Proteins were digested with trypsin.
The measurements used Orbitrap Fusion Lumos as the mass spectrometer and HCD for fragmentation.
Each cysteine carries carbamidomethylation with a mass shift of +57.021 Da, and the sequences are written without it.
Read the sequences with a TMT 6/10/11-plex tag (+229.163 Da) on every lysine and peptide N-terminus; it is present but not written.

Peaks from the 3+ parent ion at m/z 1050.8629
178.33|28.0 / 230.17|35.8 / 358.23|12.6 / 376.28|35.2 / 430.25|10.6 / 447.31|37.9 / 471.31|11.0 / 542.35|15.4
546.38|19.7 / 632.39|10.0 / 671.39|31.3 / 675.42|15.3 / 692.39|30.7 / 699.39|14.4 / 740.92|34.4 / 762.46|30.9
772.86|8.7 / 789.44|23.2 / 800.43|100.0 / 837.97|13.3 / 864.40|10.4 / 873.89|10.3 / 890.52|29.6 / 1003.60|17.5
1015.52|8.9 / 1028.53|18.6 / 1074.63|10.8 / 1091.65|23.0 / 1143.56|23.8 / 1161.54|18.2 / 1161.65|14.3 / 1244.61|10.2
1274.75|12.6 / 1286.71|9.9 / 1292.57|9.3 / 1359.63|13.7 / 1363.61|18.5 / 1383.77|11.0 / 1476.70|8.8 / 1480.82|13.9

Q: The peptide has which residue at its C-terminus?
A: That is lysine (K).

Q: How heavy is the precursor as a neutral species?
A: 3149.567 Da, calculated as (m/z − 1.00728) × 3.

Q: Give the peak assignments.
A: y1 (376.28), y2 (447.31), y3 (546.38), y4 (675.42), y5 (762.46), y6 (890.52), y7 (1003.60), y8 (1074.63), y10 (1274.75), b1 (358.23), b2 (471.31), b3 (542.35), b4 (671.39), b5 (800.43), b7 (1028.53), b8 (1143.56), b9 (1244.61), b10 (1359.63), whole tag (230.17)

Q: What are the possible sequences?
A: QLAEEPMDTDQGNSMLSAIQSEVAK
Est. probability: 99%